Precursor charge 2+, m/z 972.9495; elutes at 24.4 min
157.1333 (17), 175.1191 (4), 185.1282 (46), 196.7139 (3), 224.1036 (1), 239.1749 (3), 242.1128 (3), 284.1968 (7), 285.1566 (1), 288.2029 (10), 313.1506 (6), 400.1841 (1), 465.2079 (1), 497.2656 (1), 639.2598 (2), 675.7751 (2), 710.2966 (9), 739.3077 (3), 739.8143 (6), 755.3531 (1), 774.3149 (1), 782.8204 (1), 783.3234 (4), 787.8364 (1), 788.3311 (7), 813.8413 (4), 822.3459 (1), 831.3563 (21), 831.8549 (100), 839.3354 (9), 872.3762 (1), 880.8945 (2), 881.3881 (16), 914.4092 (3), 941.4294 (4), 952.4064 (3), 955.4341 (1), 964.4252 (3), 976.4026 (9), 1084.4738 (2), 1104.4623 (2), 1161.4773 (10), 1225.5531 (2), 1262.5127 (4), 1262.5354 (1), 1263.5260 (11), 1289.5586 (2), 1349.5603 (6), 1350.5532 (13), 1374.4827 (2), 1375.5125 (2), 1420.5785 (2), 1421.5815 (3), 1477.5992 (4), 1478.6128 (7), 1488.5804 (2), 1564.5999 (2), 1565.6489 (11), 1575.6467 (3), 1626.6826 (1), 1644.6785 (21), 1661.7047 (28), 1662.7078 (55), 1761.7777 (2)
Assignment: AIVPSGASTGQHEAC(+119.00)ELR (85%)
Modified residues: cysteinylation on C15; Molecular formula: C78H129N25O29S2; Error: +0.8 ppm; Bond coverage: 15 of 17; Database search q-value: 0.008; Protein's organism: Sordaria macrospora; Residues whose order the peaks leave open: A1-I2, C15-E16
Fragment annotation: y1 175.1191, y2 288.2029, y4 639.2598, y5 710.2966, y6 839.3354, y7 976.4026, y8 1104.4623, y9 1161.4773, y10 1262.5354, y11 1349.5603, y12 1420.5785, y13 1477.5992, y13++ 739.3077, y14++ 782.8204, y15 1661.7047, y15++ 831.3563, y16++ 880.8945, b2 185.1282, b3 284.1968, y14-NH3++ 774.3149, y15-NH3 1644.6785, y15-H2O++ 822.3459, y16-NH3++ 872.3762, a2 157.1333, precursor-NH3++ 964.4252, PSG-H2O internal 224.1036, PSG internal 242.1128, PSGA internal 313.1506, PSGAS internal 400.1841, y12 iso1 1421.5815, y15 iso1 1662.7078

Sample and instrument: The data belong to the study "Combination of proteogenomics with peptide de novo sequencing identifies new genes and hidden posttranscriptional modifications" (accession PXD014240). Sample organism: Sordaria macrospora. The sample: strain: R19027 (wild type); genotype: wild type; genome: PRJNA391581; material: mycelium; time: 7 days; medium: BMM liquid medium; method: trypsin digestion, pH 8. The proteins underwent trypsin digestion.